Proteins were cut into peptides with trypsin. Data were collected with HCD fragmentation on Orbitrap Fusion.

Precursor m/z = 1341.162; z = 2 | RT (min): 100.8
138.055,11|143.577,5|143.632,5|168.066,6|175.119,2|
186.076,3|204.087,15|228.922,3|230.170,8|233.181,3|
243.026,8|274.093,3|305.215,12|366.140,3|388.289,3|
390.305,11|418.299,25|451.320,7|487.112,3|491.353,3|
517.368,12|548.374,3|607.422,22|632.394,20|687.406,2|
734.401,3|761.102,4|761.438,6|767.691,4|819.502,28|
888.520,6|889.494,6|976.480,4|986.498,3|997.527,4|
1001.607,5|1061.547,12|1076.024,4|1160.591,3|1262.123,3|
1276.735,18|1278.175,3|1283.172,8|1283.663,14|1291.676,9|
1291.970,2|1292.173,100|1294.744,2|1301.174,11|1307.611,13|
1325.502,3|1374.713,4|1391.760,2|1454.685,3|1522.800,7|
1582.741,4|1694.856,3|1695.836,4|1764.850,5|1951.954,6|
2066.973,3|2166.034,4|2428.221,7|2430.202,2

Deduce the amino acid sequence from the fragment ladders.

The precursor, m/z 1341.162 with charge state 2+, has neutral mass 2680.309 Da.

y series, reading in from the C-terminus, initial value water plus a proton (19.018):
y1 451.320: +432.302 = K(+304.21)
y2 607.422: +156.102 = R
y4 819.502: +212.080 = maybe D + P; order not shown
y5 986.498: +166.996 = S(+79.97)
y 1374.713: +388.215 = residues not identified by this step
MH+ minus the last y ion: 1306.60 = residues not identified by this step

b series, N-terminal end first, starting from the mass of a proton (1.007):
b1 418.299: +417.292 = L/I with the terminal +304.21
b2 517.368: +99.069 = V
b3 632.394: +115.026 = D
b4 761.438: +129.044 = E
b5 889.494: +128.056 = Q
b7 1061.547: +172.053 = maybe D + G; order not shown
b9 1307.611: +246.064 = maybe D + M; order not shown
b10 1454.685: +147.074 = F
b11 1582.741: +128.056 = Q
b12 1695.836: +113.095 = L/I

From these steps alone: [+304.2071]-LVDEQ[172.053][246.064]FQLS[+79.9663][212.080]RK[+304.2071]. Each L may be isoleucine.

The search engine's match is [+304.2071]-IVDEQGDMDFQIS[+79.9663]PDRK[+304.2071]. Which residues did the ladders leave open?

172.053 Da is GD, whose residues add up to 172.048.
246.064 Da is MD, whose residues add up to 246.067.
212.080 Da is PD, whose residues add up to 212.080.
Total: 2680.306 Da calculated, 2680.309 Da from the precursor.

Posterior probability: 99%
Ion assignments: 305.215 = whole tag; 390.305 = a1; 418.299 = b1; 451.320 = y1; 517.368 = b2; 607.422 = y2; 632.394 = b3; 761.438 = b4; 819.502 = y4; 888.520 = y5-98; 889.494 = b5; 976.480 = y14-98^2; 986.498 = y5; 1001.607 = y6-98; 1061.547 = b7; 1276.735 = y8-98; 1292.173 = precursor-98^2; 1307.611 = b9; 1374.713 = y8; 1391.760 = y9-98; 1454.685 = b10; 1522.800 = y10-98; 1582.741 = b11; 1694.856 = y12-98; 1695.836 = b12; 1764.850 = b13-98; 1951.954 = y14-98; 2066.973 = y15-98; 2166.034 = y16-98